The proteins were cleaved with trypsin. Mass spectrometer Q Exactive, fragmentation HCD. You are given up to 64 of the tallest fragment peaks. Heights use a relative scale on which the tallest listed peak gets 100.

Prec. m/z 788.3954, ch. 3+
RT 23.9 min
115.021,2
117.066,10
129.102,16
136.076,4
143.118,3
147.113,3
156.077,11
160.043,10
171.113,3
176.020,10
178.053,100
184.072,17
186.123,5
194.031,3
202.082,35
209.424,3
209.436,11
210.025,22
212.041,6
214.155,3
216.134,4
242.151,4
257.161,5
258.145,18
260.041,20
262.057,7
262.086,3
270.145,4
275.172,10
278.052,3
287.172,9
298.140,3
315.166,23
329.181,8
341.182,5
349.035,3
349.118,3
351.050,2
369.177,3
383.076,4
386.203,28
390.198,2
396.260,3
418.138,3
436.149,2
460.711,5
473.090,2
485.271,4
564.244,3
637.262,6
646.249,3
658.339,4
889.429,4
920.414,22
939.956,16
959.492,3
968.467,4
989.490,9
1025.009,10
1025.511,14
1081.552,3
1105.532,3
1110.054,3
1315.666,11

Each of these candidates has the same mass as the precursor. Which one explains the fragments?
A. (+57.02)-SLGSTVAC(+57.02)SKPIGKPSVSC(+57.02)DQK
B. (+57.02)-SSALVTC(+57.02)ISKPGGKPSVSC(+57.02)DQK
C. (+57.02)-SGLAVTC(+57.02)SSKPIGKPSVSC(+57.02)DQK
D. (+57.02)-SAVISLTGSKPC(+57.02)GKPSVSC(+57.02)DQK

Answer: C, (+57.02)-SGLAVTC(+57.02)SSKPIGKPSVSC(+57.02)DQK.

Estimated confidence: probable, 85%
Fragment matches:
- a1, 117.07
- y1-H2O, 129.10
- int(GL-CO), 143.12
- y1, 147.11
- int(GL), 171.11
- b2-H2O, 184.07
- int(GK), 186.12
- b2, 202.08
- int(SK), 216.13
- int(GLA), 242.15
- y2-H2O, 257.16
- y2-NH3, 258.15
- int(TC(+57.02)), 262.09
- y2, 275.17
- a3, 287.17
- b3, 315.17
- int(TC(+57.02)S), 349.12
- b4, 386.20
- y3, 390.20
- int(KPIG), 396.26
- int(TC(+57.02)SS), 436.15
- y8 2+, 460.71
- b5, 485.27
- y5, 637.26
- int(PSVSC(+57.02)D), 646.25
- b13 2+, 658.34
- y16 2+, 889.43
- b9, 920.41
- y17 2+, 939.96
- y18 2+, 989.49
- y19 2+, 1025.01
- y19 2+ isotope, 1025.51
- y20 2+, 1081.55
- y10, 1105.53
- y21 2+, 1110.05
- b13, 1315.67